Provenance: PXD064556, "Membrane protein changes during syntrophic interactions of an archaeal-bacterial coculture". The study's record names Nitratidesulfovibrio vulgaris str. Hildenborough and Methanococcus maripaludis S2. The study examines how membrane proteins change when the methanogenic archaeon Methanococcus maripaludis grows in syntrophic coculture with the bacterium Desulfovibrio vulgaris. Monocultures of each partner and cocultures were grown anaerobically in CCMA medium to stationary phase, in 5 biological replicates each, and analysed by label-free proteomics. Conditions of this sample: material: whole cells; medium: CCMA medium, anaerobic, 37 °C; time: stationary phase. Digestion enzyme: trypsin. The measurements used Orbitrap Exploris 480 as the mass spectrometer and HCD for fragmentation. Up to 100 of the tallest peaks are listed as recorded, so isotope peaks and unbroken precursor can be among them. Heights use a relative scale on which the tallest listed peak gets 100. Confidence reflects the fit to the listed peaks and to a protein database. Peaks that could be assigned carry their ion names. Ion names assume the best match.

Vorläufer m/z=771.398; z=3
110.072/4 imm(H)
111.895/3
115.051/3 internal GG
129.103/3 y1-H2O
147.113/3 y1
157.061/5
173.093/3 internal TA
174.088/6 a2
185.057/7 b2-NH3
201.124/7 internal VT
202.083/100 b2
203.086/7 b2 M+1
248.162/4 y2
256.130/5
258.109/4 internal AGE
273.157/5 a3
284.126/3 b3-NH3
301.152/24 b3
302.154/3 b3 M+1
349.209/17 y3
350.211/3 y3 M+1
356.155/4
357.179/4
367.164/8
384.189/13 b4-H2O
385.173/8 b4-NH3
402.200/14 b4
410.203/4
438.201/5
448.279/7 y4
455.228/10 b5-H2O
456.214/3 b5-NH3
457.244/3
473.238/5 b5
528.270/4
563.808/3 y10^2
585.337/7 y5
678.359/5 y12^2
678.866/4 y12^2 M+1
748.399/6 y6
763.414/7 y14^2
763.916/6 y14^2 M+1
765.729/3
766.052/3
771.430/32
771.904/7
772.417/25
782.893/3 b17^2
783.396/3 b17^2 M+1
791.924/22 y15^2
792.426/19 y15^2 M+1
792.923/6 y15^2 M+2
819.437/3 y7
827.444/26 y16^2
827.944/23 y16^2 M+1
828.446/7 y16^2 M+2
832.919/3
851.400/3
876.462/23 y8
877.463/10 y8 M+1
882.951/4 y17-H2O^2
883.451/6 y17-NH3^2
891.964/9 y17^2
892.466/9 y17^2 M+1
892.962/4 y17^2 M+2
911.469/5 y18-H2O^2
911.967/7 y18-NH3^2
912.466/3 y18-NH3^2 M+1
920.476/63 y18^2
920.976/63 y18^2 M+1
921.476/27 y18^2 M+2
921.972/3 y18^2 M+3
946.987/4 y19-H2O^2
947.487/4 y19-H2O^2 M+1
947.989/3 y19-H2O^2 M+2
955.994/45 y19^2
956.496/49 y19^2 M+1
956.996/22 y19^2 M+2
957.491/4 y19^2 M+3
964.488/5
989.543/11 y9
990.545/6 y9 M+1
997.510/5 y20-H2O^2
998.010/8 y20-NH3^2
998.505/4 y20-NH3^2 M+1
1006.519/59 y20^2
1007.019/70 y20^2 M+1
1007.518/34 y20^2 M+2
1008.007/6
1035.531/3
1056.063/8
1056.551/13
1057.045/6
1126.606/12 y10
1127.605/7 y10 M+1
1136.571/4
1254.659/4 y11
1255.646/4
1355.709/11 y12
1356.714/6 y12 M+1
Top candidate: SNVTAGEAGGITQHIGAYHVTTK (99%)
Modifications: none
Calculated monoisotopic mass: 2311.1557 Da
Intensity explained: 86%
Backbone bonds with an ion: 20 of 22
Source protein: Translation initiation factor IF-2 (infB, Q72ER1)
Position in protein: 603-625
Precursor neutral mass: 2311.172 Da
Residues whose order the peaks leave open: S1-N2, G10-I11